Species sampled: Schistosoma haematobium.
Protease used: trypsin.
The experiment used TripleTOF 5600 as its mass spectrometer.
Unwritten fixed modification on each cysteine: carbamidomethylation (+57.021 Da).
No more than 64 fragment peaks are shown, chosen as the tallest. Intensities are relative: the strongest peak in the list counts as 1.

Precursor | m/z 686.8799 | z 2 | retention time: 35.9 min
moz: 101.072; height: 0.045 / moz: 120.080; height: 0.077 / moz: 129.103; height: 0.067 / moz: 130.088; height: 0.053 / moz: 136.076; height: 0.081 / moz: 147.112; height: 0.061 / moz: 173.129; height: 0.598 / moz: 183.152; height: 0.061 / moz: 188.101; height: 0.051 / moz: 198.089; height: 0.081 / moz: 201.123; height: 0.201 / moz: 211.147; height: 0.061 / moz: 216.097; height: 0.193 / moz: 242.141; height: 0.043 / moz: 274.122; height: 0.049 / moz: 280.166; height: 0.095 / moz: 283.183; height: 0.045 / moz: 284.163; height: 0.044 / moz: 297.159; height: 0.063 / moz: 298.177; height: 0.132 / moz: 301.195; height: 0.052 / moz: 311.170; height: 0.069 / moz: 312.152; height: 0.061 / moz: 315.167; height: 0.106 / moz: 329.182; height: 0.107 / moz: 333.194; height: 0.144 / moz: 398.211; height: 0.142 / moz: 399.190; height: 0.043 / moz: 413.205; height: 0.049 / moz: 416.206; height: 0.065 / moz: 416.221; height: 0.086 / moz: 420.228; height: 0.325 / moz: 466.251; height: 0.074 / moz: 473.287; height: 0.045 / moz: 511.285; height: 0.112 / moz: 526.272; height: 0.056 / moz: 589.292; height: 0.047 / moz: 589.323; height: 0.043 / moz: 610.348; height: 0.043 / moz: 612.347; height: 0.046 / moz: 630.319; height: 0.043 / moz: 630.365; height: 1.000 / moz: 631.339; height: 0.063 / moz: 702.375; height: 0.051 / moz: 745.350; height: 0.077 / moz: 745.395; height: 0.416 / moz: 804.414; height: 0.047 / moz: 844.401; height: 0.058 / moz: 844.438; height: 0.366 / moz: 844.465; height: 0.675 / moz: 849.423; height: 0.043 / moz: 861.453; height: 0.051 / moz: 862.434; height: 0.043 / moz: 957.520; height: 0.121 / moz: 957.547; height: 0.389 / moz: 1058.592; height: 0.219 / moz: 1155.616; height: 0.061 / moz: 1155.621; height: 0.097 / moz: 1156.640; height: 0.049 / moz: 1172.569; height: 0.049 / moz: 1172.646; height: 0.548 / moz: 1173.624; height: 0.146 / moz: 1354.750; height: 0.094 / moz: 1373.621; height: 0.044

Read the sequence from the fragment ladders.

The precursor ion (m/z 686.8799, charge 2+) has a neutral mass of 1371.745 Da.

Reading the y ions from the C-terminus, with water plus a proton (19.018) as the start:
y1 147.112: +128.094 = K
y2 333.194: +186.082 = W
y3 420.228: +87.034 = S
y5 630.365: +210.137 = maybe L/I + P; order not shown
y6 745.395: +115.030 = D
y7 844.465: +99.070 = V
y8 957.547: +113.082 = L/I
y9 1058.592: +101.045 = T
y10 1172.646: +114.054 = N
Beyond the last y ion, up to the whole peptide (MH+): 200.11 = maybe L/I + S, or T + V; order not shown

b series, N-terminal end first, starting from the mass of a proton (1.007):
b2 201.123: +200.116 = maybe L/I + S, or T + V; order not shown
b3 315.167: +114.044 = N
b4 416.221: +101.054 = T

These steps get as far as [200.116]NTLVD[210.137]SWK, leaving the gaps open. Any L could be I.

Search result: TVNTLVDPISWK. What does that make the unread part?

TV accounts for the 200.116 gap (calc. 200.116).
PI accounts for the 210.137 gap (calc. 210.137).
The whole peptide comes to 1371.740 Da, against 1371.745 measured.

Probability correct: 0.99
Peak labels: y1-H2O+ = 129.103; y1-NH3+ = 130.088; y1+ = 147.112; a2+ = 173.129; int PI-CO = 183.152; b2+ = 201.123; int PI = 211.147; int SW = 274.122; int PIS-H2O = 280.166; b3-H2O+ = 297.159; int PIS = 298.177; b3+ = 315.167; int NTL = 329.182; y2+ = 333.194; b4-H2O+ = 398.211; b4-NH3+ = 399.190; int DPIS = 413.205; b4+ = 416.221; y3+ = 420.228; b5-H2O+ = 511.285; b6-H2O+ = 610.348; y5-H2O+ = 612.347; y5+ = 630.365; y6+ = 745.395; y7+ = 844.465; y8+ = 957.547; y9+ = 1058.592; y10-NH3+ = 1155.616; y10+ = 1172.646